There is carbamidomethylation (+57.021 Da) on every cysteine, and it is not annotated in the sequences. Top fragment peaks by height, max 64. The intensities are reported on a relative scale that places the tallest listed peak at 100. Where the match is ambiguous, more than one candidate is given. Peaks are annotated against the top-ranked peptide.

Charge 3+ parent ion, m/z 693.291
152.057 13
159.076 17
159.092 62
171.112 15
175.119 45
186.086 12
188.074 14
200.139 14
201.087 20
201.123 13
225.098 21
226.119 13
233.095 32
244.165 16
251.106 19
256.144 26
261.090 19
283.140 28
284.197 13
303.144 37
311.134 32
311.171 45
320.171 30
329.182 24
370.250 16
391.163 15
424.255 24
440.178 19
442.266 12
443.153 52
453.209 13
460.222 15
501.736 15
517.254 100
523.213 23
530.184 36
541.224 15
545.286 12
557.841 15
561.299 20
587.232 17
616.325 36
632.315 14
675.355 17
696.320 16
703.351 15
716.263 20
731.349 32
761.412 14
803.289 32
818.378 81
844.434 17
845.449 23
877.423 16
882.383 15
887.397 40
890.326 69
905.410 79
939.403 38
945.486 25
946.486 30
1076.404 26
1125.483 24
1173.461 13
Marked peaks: y4 (443.153), y5 (530.184), y6 (716.263), y7 (803.289), y8 (890.326), y9 (1076.404), y10 (1173.461), y10++ (587.232), b2 (320.171), b4 (545.286), b5 (632.315), b6 (703.351), b7 (818.378), b8 (905.410), b8++ (453.209), b9++ (501.736), b2-NH3 (303.144), b8-H2O (887.397), a6 (675.355), Imm-W (159.092)
Hits:
- YRPQSADSPWSSWSHGDD (0.99)
Formula: C90H120N26O32
Theoretical neutral mass: 2076.8562 Da
Share of listed intensity explained: 40%
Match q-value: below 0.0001
Organism: Ruegeria pomeroyi
Measured neutral mass: 2076.851 Da

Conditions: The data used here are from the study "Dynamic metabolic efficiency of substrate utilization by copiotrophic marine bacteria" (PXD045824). Organisms in this study: Alteromonas macleodii and Ruegeria pomeroyi DSS-3. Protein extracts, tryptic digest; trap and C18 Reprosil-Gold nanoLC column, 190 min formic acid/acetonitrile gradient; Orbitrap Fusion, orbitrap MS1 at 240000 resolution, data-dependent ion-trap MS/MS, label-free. Recorded for this sample: strain: DSS-3; material: cells; medium: glucose + acetate. The digesting enzyme was trypsin. MS used: Orbitrap Fusion.